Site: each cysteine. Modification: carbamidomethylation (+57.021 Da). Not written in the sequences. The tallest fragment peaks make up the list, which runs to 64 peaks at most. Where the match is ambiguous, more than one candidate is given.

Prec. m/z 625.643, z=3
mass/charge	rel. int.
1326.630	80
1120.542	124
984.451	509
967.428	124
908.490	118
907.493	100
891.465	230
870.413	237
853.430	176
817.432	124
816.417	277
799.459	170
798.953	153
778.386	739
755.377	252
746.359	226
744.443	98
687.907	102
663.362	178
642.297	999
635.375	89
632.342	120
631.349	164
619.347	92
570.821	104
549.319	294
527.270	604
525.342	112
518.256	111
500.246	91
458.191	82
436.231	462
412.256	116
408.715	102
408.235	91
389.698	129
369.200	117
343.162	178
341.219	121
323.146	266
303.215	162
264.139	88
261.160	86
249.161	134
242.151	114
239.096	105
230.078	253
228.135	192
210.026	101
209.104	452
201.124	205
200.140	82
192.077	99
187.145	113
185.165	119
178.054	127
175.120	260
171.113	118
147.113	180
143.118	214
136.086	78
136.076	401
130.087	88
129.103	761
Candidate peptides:
#1 AHNIINDINDIDGTGHR [0.99]
Molecular formula: C77H123N27O28 | Bonds covered: 13 of 16 | Observed mass: 1873.907 Da | Order taken from the database: A1-H2, G13-T14, G15-H16
Annotation: 175.120 is y1, 369.200 is y3, 527.270 is y5, 264.139 is y5²⁺, 642.297 is y6, 755.377 is y7, 870.413 is y8, 984.451 is y9, 209.104 is b2, 323.146 is b3, 436.231 is b4, 549.319 is b5, 663.362 is b6, 778.386 is b7, 389.698 is b7²⁺, 891.465 is b8, 1120.542 is b10, 967.428 is y9-NH3, 408.235 is a4, 200.140 is internal NI-CO, 228.135 is internal NI, 230.078 is internal ND, 343.162 is internal IND, 458.191 is internal DIND
Likely co-fragmented peptide: IVQALPTIQYIIEQGGK (3+, m/z 624.36): 147.113 is y1, 341.219 is b3, 412.256 is b4, 518.256 is y5, 525.342 is b5, 907.493 is y8

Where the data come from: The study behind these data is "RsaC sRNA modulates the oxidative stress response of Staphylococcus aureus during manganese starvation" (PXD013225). organism=Staphylococcus aureus. Sample conditions: material: cytoplasmic proteins; method: label-free nanoLC-MS/MS. The protease here was trypsin.